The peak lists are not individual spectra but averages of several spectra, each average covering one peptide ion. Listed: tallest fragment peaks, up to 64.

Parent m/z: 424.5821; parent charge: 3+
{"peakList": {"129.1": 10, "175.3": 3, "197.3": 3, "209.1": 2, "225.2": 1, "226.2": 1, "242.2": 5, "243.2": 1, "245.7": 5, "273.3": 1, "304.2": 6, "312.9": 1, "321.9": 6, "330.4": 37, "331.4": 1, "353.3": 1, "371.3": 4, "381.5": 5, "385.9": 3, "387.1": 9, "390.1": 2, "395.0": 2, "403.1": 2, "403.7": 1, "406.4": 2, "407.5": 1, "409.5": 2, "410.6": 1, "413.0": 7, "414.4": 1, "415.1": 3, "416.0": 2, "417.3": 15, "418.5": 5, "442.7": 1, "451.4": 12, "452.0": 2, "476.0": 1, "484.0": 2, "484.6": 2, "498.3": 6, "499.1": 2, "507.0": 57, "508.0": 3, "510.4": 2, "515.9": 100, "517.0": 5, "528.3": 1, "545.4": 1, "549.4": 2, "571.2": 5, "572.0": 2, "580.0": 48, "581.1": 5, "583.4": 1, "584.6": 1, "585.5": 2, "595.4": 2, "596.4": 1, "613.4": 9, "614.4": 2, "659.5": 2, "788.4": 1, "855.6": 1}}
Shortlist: {"IKELENKIER": "very high"}
Monoisotopic mass: 1270.7245 Da
Bonds covered: 8 of 9
From protein: Bone marrow stromal antigen 2 (Bst2, Q811A2)
Organism: Rattus norvegicus
Order taken from the database: N6-K7
Peaks accounted for:
* 175.3 = y1
* 304.2 = y2
* 417.3 = y3
* 330.4 = y5(2+)
* 395.0 = y6(2+)
* 451.4 = y7(2+)
* 515.9 = y8(2+)
* 580.0 = y9(2+)
* 387.1 = y9(3+)
* 242.2 = b2
* 371.3 = b3
* 613.4 = b5
* 385.9 = y6-H2O(2+)
* 507.0 = y8-H2O(2+)
* 614.4 = b5+i

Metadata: Species sampled: Rattus norvegicus. How were the ions fragmented? By CID. Expect fragment mass errors of up to 0.5 m/z.